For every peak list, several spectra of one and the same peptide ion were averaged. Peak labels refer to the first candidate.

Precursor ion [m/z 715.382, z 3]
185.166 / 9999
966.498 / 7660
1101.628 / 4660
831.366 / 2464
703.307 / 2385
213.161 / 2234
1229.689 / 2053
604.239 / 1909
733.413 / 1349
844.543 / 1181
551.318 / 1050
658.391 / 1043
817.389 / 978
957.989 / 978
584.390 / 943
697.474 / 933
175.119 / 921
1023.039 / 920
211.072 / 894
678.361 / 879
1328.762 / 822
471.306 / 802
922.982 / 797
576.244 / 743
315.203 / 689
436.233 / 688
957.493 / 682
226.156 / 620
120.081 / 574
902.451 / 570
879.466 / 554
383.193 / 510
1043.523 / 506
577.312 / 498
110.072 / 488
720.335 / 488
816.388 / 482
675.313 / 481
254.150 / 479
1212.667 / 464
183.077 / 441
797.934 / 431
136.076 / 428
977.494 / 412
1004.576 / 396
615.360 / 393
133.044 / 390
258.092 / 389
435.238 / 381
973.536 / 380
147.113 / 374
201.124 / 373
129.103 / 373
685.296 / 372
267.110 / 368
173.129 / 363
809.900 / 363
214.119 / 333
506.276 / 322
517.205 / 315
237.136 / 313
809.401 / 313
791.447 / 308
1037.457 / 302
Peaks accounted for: 110.07 imm H; 120.08 imm F; 129.10 y_1-H2O+; 133.04 imm C(cam); 136.08 imm Y; 147.11 y_1+; 185.17 a_2+; 201.12 y_2-NH3+; 213.16 b_2+; 237.14 internal-HV; 258.09 internal-PC(+57.02); 267.11 internal-EH; 315.20 y_3+; 471.31 y_4+; 517.21 internal-SYEH; 551.32 y_9++; 584.39 y_5+; 697.47 y_6+; 733.41 y_12++; 797.93 y_13++; 816.39 b_7+; 844.54 y_7+; 879.47 y_14++; 922.98 y_15++; 957.49 y_16-H2O++; 957.99 y_16-NH3++; 966.50 y_16++; 1004.58 y_8+; 1023.04 y_17++; 1043.52 b_9+; 1101.63 y_9+; 1212.67 y_10-NH3+; 1229.69 y_10+; 1328.76 y_11+
Matches:
  VISSYEHVQPC(+57.02)FIIRPAK - high
PTMs: carbamidomethylation on C11 | Chemical formula: C98H154N26O26S | Theoretical neutral mass: 2143.1248 Da | Explained intensity: 68% | Cleavages seen: 16 of 17 | Source protein: Keratin, type I cytoskeletal 39 (KRT39, Q6A163) | Position in protein: 473-490 | Species: Homo sapiens | Stretches of unproven order: P16-A17

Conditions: Origin (species): Homo sapiens. The fragmentation method was HCD.